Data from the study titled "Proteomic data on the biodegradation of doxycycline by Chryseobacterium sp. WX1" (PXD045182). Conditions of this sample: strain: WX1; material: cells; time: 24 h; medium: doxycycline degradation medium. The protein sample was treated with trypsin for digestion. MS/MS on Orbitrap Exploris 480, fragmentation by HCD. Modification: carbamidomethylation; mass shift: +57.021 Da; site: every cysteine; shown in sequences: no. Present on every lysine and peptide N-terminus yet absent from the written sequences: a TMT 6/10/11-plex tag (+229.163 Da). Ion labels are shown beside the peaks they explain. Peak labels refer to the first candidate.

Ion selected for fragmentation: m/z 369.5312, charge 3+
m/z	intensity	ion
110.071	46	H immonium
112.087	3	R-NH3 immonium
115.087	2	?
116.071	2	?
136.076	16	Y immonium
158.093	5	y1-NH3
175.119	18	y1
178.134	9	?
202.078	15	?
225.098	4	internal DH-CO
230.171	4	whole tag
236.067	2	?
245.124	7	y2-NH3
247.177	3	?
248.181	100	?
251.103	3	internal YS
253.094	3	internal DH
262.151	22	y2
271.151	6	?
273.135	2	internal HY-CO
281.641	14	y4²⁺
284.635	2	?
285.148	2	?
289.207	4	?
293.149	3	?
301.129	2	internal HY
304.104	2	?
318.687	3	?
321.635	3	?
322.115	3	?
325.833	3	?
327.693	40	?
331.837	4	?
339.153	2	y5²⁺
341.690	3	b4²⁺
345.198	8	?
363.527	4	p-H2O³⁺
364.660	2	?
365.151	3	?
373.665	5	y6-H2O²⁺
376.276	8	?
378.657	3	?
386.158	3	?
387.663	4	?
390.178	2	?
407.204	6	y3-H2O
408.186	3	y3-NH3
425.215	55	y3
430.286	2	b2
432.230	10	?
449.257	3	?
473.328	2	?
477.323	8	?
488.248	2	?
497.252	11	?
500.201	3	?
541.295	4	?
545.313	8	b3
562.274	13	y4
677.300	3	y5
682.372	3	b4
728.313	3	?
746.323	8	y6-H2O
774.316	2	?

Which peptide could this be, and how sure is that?
ISDHYSR
Assignment confidence: 98%

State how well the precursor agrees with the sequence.
Theory gives m/z 369.5312; the error is then -0.1 ppm.

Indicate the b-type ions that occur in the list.
b2, b3 and b4.

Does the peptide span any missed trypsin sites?
Missed cleavages: none.

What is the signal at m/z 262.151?
The peak at m/z 262.151 is assigned to y2, which represents the last 2 residues (SR), charge 1+.